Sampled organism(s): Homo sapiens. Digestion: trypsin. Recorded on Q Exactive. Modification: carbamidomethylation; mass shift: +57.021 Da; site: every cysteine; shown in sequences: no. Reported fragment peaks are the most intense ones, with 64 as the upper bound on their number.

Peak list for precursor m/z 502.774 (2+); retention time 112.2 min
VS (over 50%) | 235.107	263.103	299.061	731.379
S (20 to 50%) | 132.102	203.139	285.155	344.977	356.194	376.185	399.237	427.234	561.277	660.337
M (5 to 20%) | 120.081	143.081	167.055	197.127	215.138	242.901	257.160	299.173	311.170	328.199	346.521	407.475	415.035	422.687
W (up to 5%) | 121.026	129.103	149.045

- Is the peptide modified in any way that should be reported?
  None to report.

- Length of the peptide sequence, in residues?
  Number of residues: 11.

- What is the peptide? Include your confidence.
  DFLAGGVAAAI [0.99]

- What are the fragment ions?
  a2 at 235.11 | b2 at 263.10 | b8 at 731.38 | b7 at 660.34 | y2 at 203.14 | y1 at 132.10 | b3 at 376.19 | int. AGGV at 285.16 | int. LAGG at 299.17 | Imm-F at 120.08 | int. AA at 143.08

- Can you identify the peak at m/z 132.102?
  The m/z 132.102 peak is y1, meaning the last residue (I), charge 1+.

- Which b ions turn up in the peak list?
  b2, b3, b7 and b8.